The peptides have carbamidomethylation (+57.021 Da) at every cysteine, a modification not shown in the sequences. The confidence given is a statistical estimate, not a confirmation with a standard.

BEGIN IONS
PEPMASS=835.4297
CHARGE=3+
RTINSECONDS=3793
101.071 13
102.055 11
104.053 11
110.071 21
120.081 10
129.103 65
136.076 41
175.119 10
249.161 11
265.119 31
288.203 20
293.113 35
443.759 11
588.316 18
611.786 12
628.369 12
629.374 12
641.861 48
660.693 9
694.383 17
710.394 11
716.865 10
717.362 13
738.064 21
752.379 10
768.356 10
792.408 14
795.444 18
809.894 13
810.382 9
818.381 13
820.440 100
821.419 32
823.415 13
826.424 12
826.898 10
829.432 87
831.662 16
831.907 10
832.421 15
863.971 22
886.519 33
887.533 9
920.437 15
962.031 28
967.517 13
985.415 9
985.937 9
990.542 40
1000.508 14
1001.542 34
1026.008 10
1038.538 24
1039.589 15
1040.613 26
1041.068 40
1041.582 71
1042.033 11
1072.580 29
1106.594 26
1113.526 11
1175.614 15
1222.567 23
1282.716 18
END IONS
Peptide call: EYMTGPVHGIHPLAN(deam)GGGKGLELR, probability 99%
Modifications: deamidation on N15
Chemical formula: C110H174N32O33S
Calculated monoisotopic mass: 2503.2642 Da
Precursor error: +1.2 ppm
Cleavages seen: 13 of 23
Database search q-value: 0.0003
Observed mass: 2503.267 Da
Peak annotations: a(1) at 102.055, immonium M at 104.053, immonium H at 110.071, immonium Y at 136.076, y(1) at 175.119, a(2) at 265.119, y(2) at 288.203, b(2) at 293.113, y(9)++ at 443.759, b(11)++ at 611.786, y(13)++ at 641.861, y(21)+++ at 694.383, y(14)++ at 710.394, b(13)++ at 716.865, b(13)++ 13C at 717.362, y(22)+++ at 738.064, b(14)++ at 752.379, y(16)++ at 795.444, b(15)++ at 809.894, precursor-H2O+++ at 829.432, y(17)++ at 863.971, y(9) at 886.519, y(19)++ at 962.031, y(20)++ at 990.542, y(10) at 1001.542, y(21)++ at 1041.068, y(11) at 1072.580, y(22)++ at 1106.594, b(11) at 1222.567, y(13) at 1282.716

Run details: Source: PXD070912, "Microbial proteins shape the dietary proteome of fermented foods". Bead-beating lysis in 5% SDS, S-Trap digestion with trypsin, 1 µg peptides on 75 cm PepMap C18 nanoLC, 140 min gradient, Orbitrap Exploris 480 DDA top-15. Protease for the digest: trypsin. Precursors were fragmented using HCD; instrument: Orbitrap Exploris 480.